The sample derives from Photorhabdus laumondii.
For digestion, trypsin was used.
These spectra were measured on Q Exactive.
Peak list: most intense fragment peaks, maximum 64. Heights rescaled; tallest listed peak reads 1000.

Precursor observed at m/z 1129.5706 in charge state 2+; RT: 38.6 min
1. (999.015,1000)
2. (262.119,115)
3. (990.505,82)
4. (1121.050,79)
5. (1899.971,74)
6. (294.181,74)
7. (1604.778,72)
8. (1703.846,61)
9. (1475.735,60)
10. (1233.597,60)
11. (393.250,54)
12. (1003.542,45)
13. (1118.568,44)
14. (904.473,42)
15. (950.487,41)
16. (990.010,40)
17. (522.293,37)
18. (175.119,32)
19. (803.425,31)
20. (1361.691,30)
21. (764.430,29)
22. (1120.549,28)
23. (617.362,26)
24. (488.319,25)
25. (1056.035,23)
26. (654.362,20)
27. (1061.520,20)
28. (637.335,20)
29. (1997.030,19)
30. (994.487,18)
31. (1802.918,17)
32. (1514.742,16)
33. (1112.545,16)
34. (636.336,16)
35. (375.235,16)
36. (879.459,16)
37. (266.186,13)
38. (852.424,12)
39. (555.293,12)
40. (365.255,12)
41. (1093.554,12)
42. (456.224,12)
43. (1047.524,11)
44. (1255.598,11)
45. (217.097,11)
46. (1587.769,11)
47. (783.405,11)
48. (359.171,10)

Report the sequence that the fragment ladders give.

The precursor appears at m/z 1129.5706 with charge 2+; its neutral mass is 2257.127 Da.

The y ions, taken from the C-terminus, build up from water plus a proton (19.018):
y1 175.119: +156.101 = R
y3 375.235: +200.116 = perhaps L/I + S, or T + V (order unknown)
y4 488.319: +113.084 = L/I
y5 617.362: +129.043 = E
y(n) 803.425: +186.063 = perhaps W, or A + D, or E + G (order unknown)
y(n) 904.473: +101.048 = T
y(n) 1003.542: +99.069 = V
y(n) 1118.568: +115.026 = D
y(n) 1233.597: +115.029 = D
y(n) 1361.691: +128.094 = K
y(n) 1475.735: +114.044 = N
y(n) 1604.778: +129.043 = E
y(n) 1703.846: +99.068 = V
y(n) 1802.918: +99.072 = V
y(n) 1899.971: +97.053 = P
y(n) 1997.030: +97.059 = P
Mass difference, last y ion to MH+: 261.10 = perhaps F + N (order unknown)

We read the b series from the N-terminus, starting from a proton (1.007):
b2 262.119: +261.112 = perhaps F + N (order unknown)
b3 359.171: +97.052 = P
b4 456.224: +97.053 = P
b5 555.293: +99.069 = V
b6 654.362: +99.069 = V
b7 783.405: +129.043 = E
b(n) 1255.598: +472.193 = a gap (residues unknown)

From these steps alone: (261.112 Da)PPVVENKDDVT(186.063 Da)EL(200.116 Da)R. I and L are not distinguished.

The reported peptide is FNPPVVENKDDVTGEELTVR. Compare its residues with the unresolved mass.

261.112: FN, 261.111 by calculation
186.063: GE, 186.064 by calculation
200.116: TV, 200.116 by calculation
The whole peptide comes to 2257.123 Da, against 2257.127 measured.

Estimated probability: 99%
Annotation: 175.119 y1; 262.119 b2; 294.181 internal PPV; 359.171 b3; 375.235 y3; 393.250 internal PPVV; 456.224 b4; 488.319 y4; 522.293 internal PPVVE; 555.293 b5; 617.362 y5; 636.336 internal PPVVEN; 637.335 b6-NH3; 654.362 b6; 783.405 b7; 803.425 y7; 852.424 y15++; 904.473 y8; 950.487 y17++; 990.010 y18-H2O++; 990.505 y18-NH3++; 999.015 y18++; 1003.542 y9; 1047.524 y19-NH3++; 1056.035 y19++; 1118.568 y10; 1121.050 prec-NH3++; 1233.597 y11; 1255.598 b11; 1361.691 y12; 1475.735 y13; 1604.778 y14; 1703.846 y15; 1802.918 y16; 1899.971 y17; 1997.030 y18